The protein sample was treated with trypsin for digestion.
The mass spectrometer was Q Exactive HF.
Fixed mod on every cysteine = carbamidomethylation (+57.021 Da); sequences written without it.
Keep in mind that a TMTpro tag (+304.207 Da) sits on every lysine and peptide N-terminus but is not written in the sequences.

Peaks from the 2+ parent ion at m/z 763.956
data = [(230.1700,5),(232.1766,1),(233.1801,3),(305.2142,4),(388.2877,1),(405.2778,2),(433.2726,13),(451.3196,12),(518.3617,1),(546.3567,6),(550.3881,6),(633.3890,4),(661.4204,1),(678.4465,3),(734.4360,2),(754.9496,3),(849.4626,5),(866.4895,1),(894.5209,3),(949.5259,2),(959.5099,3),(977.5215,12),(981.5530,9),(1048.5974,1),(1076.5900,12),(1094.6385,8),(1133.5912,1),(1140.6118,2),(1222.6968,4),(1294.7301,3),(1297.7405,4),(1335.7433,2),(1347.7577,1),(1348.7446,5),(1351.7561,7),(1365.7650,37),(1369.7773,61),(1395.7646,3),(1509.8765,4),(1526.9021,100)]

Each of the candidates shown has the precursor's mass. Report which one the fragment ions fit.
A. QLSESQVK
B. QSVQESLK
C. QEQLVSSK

QLSESQVK, candidate A.

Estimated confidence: 99%
Ion assignments: 305.2142 [tag ion]; 405.2778 [a1+]; 433.2726 [b1+]; 451.3196 [y1+]; 518.3617 [a2+]; 546.3567 [b2+]; 550.3881 [y2+]; 633.3890 [b3+]; 661.4204 [y3-NH3+]; 678.4465 [y3+]; 754.9496 [parent-H2O++]; 849.4626 [b5+]; 894.5209 [y5+]; 949.5259 [a6+]; 959.5099 [b6-H2O+]; 977.5215 [b6+]; 981.5530 [y6+]; 1048.5974 [a7+]; 1076.5900 [b7+]; 1094.6385 [y7+]; 1526.9021 [parent+]